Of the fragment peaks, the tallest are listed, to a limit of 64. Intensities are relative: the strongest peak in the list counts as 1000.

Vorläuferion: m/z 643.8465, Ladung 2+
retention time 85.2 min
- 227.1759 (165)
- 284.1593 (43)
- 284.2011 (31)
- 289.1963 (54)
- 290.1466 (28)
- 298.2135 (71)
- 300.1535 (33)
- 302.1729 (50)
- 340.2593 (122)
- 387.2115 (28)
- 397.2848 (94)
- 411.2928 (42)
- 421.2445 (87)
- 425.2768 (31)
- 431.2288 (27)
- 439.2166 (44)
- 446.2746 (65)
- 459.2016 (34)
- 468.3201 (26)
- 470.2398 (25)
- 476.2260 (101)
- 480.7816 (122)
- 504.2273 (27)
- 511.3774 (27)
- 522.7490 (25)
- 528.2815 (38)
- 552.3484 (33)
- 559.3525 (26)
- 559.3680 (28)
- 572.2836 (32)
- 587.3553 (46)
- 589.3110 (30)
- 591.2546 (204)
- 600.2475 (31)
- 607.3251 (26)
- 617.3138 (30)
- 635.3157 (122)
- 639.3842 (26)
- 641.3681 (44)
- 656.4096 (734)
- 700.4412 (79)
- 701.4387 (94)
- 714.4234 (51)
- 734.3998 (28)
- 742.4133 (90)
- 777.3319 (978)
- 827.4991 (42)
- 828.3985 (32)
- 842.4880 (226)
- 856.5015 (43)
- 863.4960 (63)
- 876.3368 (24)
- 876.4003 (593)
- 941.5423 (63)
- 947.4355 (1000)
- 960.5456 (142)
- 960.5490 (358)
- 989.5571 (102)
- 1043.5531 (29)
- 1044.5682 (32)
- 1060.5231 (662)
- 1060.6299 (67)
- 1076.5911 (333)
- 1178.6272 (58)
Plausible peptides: {"LLIAVWDWDR": 0.99}
PTMs: none | Precursor mass error: -2.7 ppm | Bond coverage: 7 of 9 | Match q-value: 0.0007 | Neutral mass: 1285.678 Da | Stretches of unproven order: D9-R10
Assigned peaks: 227.18 [b2], 290.15 [y2], 298.21 [int. LIA], 340.26 [b3], 411.29 [b4], 459.20 [y3-NH3], 476.23 [y3], 591.25 [y4], 777.33 [y5], 876.40 [y6], 947.44 [y7], 1060.52 [y8]
Probably mixed in: LEGMITIFFSK [z=2] - 300.15 [b3], 528.28 [y4], 641.37 [y5], 742.41 [y6]

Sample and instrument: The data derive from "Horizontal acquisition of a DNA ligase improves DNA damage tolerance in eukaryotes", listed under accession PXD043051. The sample was prepared from Adineta vaga. Sample conditions: material: whole animal soluble protein extract. Proteolysis was carried out with trypsin. The instrument used was timsTOF Pro.